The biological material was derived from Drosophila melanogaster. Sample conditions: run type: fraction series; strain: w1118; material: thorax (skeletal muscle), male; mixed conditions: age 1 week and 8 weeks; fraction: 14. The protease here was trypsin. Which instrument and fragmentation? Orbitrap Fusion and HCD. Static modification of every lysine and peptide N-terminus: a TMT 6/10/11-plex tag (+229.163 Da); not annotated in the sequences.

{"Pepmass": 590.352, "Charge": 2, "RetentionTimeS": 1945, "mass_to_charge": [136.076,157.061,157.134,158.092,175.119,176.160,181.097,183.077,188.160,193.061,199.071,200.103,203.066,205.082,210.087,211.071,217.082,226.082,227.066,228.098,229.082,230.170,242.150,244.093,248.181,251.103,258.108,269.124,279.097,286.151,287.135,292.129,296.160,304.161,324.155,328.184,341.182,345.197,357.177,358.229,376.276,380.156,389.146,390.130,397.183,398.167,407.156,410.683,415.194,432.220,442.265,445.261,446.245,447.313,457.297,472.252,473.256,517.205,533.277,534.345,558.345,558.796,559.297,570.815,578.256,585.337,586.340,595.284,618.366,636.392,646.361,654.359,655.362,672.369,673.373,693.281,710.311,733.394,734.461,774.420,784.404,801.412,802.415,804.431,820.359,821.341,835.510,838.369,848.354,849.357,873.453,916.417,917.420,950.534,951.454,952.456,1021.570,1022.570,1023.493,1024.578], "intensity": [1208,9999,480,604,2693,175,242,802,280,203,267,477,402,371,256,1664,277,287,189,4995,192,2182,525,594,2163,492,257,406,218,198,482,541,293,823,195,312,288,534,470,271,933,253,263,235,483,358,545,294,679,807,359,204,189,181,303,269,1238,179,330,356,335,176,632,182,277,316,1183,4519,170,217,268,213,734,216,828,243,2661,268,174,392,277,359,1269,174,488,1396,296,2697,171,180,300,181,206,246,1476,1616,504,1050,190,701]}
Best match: DTSLSAK (confidence 90%)
Mods: only the fixed ones; Elemental formula: C45[13C]8H92N10[15N]2O17; Matched intensity: 8%; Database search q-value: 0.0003; Measured neutral mass: 1178.689 Da
Fragment assignments: 230.17 is intact tag; 376.28 is y1; 345.20 is b1; 534.35 is y3; 533.28 is b3; 835.51 is y6; 646.36 is b4; 733.39 is b5; 446.25 is b2; 447.31 is y2; 734.46 is y5; 804.43 is b6; 618.37 is a4